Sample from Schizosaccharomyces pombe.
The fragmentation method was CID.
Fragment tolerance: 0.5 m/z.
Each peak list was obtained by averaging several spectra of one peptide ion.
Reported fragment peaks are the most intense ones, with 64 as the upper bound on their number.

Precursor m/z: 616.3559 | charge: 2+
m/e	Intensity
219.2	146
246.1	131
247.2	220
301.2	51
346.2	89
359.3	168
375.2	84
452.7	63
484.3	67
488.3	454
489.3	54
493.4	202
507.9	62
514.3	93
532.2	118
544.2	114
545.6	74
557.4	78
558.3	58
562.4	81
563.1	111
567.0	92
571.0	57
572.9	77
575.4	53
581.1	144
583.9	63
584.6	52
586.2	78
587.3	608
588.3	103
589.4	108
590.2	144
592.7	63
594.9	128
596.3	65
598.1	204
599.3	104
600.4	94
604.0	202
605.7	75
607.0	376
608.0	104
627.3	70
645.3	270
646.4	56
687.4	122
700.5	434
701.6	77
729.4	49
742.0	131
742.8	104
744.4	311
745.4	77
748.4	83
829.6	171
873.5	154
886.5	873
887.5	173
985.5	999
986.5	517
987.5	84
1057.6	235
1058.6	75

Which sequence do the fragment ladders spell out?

The precursor at m/z 616.3559 with charge 2+ has a neutral mass of 1230.697 Da.

y ions, from the C-terminus, starting at water plus a proton (19.018):
y2 246.1: +227.1 = perhaps A + R, or K/Q + V, or L/I + N (order unknown)
y3 359.3: +113.2 = L/I
y4 488.3: +129.0 = E
y5 587.3: +99.0 = V
y6 700.5: +113.2 = L/I
y7 829.6: +129.1 = E
y8 886.5: +56.9 = G
y9 985.5: +99.0 = V
Remaining mass between the last y ion and MH+: 246.2 = perhaps D + M, or F + V, or M(+15.99) + V (order unknown)

b ions read from the N-terminal end; the starting point is a proton (1.007):
b2 247.2: +246.2 = perhaps D + M, or F + V, or M(+15.99) + V (order unknown)
b3 346.2: +99.0 = V
b? 532.2: +186.0 = perhaps W, or A + D, or E + G, or S + V (order unknown)
b? 645.3: +113.1 = L/I
b? 744.4: +99.1 = V
b? 873.5: +129.1 = E
b? 1057.6: +184.1 = perhaps A + L/I, or P + S (order unknown)
Gap between the last b ion and the whole peptide (MH+, less water): 156.1 = R

Given the precursor mass, the b ion at 1057.6 and the y ion at 246.1 break bonds that are 71.0 apart: A

Sequence with mass gaps: <gap 246.2>VGELVELAR. L stands for leucine or isoleucine, which have the same mass.

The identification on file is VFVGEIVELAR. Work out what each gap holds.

246.2 Da is VF, whose residues add up to 246.137.
Total: 1230.697 Da calculated, 1230.697 Da from the precursor.

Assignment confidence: 0.99
Assignments:
246.1: y2 +AR
359.3: y3 +L
488.3: y4 +E
587.3: y5 +V
700.5: y6 +I
829.6: y7 +E
886.5: y8 +G
985.5: y9 +V
493.4: y9++
567.0: y10++ +F
247.2: b2 +VF
346.2: b3 +V
532.2: b5 +GE
645.3: b6 +I
744.4: b7 +V
873.5: b8 +E
1057.6: b10 +LA
514.3: b5-H2O
627.3: b6-H2O
219.2: a2
375.2: a4
607.0: prec-H2O++
489.3: y4 M+1
588.3: y5 M+1
646.4: b6 M+1
701.6: y6 M+1
745.4: b7 M+1
887.5: y8 M+1
1058.6: b10 M+1